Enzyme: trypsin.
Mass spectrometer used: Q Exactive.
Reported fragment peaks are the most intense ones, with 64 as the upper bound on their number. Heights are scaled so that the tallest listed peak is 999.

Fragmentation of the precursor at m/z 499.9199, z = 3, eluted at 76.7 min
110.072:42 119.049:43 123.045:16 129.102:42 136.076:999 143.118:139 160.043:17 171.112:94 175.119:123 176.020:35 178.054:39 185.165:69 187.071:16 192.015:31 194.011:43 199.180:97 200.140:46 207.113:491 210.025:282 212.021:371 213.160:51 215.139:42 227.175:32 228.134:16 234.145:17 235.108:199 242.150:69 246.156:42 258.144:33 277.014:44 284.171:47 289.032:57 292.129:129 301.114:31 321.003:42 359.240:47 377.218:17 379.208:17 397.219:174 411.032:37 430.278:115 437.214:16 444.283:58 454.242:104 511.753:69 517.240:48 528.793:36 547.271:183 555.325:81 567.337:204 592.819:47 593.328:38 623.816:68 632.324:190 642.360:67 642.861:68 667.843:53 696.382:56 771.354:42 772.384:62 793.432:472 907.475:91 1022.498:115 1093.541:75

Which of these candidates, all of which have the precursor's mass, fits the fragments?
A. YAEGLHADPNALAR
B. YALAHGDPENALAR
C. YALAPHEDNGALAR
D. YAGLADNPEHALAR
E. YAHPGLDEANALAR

Option: D; peptide: YAGLADNPEHALAR. Looking at matched b and y ions, we get 7 for A, 7 for B, 7 for C, 19 for D and 7 for E.

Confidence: 99%
Interpreted peaks: imm(H) = 110.072 | imm(Y) = 136.076 | GL-CO internal = 143.118 | GL internal = 171.112 | y1 = 175.119 | AD internal = 187.071 | a2 = 207.113 | b2 = 235.108 | AGL internal = 242.150 | y2 = 246.156 | y5++ = 284.171 | b3 = 292.129 | ADN internal = 301.114 | y3 = 359.240 | y7++ = 397.219 | y4 = 430.278 | y8++ = 454.242 | y9++ = 511.753 | y10++ = 547.271 | y5 = 567.337 | y12-NH3++ = 623.816 | y12++ = 632.324 | y13++ = 667.843 | y6 = 696.382 | y7 = 793.432 | y8 = 907.475 | y9 = 1022.498 | y10 = 1093.541